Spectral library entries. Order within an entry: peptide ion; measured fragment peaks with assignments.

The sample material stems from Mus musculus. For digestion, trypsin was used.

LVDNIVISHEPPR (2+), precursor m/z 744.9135
158.263	6	?
213.198	8	?
315.160	5	?
328.181	6	b3+
343.153	7	?
367.225	5	?
369.218	46	y3+
414.228	5	a4+
418.219	5	y7++
425.200	14	b4-NH3+
442.225	20	b4+
467.209	6	?
498.262	14	y4+
498.276	7	?
510.289	5	?
511.280	5	?
527.315	23	a5+
529.317	5	?
537.299	5	b5-H2O+
538.279	8	?
538.291	7	b5-NH3+
542.283	5	?
555.284	7	?
555.304	17	b5+
556.311	18	?
581.319	7	y10++
581.822	24	?
587.291	8	?
609.351	7	?
622.811	5	?
625.311	10	?
630.327	6	y11-NH3++
635.325	32	y5+
638.835	27	y11++
654.386	10	b6+
668.393	5	?
669.299	5	?
688.365	25	y12++
692.395	6	?
693.853	5	?
694.354	11	?
704.345	10	y6-H2O+
705.337	5	y6-NH3+
722.354	100	y6+
722.379	6	?
736.396	18	prec-NH3++
741.382	6	?
835.438	94	y7+
864.449	7	?
908.426	8	?
917.484	6	y8-NH3+
934.509	96	y8+
935.525	5	?
944.492	14	?
947.508	5	?
963.546	6	?
1047.582	7	y9+
1048.581	11	?
1103.572	7	b10-NH3+
1121.581	5	?
1144.604	8	y10-NH3+
1163.636	6	?
1276.669	21	y11+
1277.652	10	?
Est. probability: 99%